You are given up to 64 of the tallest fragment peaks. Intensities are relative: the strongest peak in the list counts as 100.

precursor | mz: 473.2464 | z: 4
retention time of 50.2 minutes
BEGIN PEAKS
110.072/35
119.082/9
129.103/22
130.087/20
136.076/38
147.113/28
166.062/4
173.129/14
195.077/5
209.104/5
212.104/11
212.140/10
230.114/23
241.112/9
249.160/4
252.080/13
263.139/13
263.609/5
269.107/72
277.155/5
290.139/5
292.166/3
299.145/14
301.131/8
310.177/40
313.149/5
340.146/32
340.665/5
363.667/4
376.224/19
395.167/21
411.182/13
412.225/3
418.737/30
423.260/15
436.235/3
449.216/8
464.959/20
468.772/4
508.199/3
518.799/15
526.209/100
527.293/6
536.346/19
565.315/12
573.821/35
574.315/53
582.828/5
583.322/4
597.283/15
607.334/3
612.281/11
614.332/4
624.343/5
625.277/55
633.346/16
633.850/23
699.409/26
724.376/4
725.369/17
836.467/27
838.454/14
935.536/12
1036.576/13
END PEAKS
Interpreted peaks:
ion	m/z
y1 +K	147.113
y2 +Y	310.177
y3 +L	423.260
y4 +L	536.346
y5 +Y	699.409
y6 +H	836.467
y6++	418.737
y7 +V	935.536
y8 +T	1036.576
y8++	518.799
y9++ +Q	582.828
y10++ +T	633.346
b2 +MH	269.107
b3 +A	340.146
b4 +A	411.182
b5 +D	526.209
b5++	263.609
b6 +V	625.277
b7++ +T	363.667
y1-H2O	129.103
y1-NH3	130.087
y2-H2O	292.166
y9-H2O++	573.821
y9-NH3++	574.315
y10-H2O++	624.343
b5-H2O	508.199
a2	241.112
a6	597.283
int HA	209.104
int TQ-H2O	212.104
int TQ	230.114
int YL-CO	249.160
int YL	277.155
int HY	301.131
int HAAD	395.167
Imm-H	110.072
Imm-Y	136.076
y10++ M+1	633.850
Hits:
- MHAADVTQTVHYLLYK (prob. 99%)
Modifications: none
Mass error: +3.1 ppm
Cleavages seen: 14 of 15
Source protein: Dual specificity calcium/calmodulin-dependent 3',5'-cyclic nucleotide phosphodiesterase 1C (PDE1C, Q14123)
Residues: 231-246
Residues the ladder does not order: M1-H2

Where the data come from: Derived from Homo sapiens. Spectra were acquired by HCD fragmentation.